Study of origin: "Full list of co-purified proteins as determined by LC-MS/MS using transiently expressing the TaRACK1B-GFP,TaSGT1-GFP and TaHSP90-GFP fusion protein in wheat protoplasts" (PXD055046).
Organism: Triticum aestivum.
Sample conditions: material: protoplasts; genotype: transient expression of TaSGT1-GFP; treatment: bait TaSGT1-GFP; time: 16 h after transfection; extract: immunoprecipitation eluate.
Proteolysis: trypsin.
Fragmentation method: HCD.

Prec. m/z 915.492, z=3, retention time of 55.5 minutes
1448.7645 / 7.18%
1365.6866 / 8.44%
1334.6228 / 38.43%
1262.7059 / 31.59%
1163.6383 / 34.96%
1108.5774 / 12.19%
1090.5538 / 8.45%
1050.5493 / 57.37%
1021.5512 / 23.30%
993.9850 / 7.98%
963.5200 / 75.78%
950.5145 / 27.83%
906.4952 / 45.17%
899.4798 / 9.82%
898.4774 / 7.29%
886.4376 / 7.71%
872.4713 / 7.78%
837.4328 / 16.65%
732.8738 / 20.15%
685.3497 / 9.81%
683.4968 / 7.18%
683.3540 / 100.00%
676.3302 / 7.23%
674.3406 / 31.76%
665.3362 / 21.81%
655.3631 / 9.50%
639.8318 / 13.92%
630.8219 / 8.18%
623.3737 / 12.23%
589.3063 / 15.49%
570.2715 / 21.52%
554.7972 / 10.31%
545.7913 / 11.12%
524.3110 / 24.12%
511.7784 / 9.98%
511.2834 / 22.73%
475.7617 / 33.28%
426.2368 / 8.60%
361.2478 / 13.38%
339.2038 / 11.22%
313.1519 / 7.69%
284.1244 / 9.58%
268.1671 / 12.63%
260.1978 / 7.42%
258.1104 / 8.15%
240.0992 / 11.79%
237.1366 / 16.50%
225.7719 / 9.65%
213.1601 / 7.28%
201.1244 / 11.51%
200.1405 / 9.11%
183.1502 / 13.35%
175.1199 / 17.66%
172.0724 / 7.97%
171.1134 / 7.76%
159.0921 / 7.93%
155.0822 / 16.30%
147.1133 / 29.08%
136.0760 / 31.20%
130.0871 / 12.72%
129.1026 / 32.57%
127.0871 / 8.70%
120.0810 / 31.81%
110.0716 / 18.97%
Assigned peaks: {"b6+": 683.35, "y9+": 963.52, "y10+": 1050.55, "y8+": 906.50, "y11+": 1163.64, "b9++": 475.76, "y1-H2O+": 129.10, "y12+": 1262.71, "imm. Y": 136.08, "y1+": 147.11, "b9+": 950.51, "y4+": 524.31, "b10+": 1021.55, "b10++": 511.28, "b5+": 570.27, "b15-H2O++": 732.87, "imm. H": 110.07, "b8+": 837.43, "b2+": 237.14, "internal-PG": 155.08, "b12-H2O++": 589.31, "b13-H2O++": 639.83, "y3+": 361.25, "y1-NH3+": 130.09, "internal-LPG": 268.17, "y5+": 623.37, "b11+": 1108.58, "internal-LS": 201.12, "internal-PGLA": 339.20, "b11-H2O++": 545.79, "b11++": 554.80, "internal-PGE": 284.12, "a6+": 655.36, "internal-PG-CO": 127.09, "internal-PGLAS": 426.24, "b14-H2O+": 1365.69, "internal-GL": 171.11, "y2+": 260.20, "internal-VL": 213.16}
Candidate: VHSM[+15.9949]VLPGLASSTSVVLSGPGEVYTLK (0.99)
Elemental formula: C122H202N30O39S; Calculated mass: 2743.4466 Da; Bonds covered: 17 of 26; Order taken from the database: V1-H2, S3-V5, P7-G8, S12-V15, P20-E22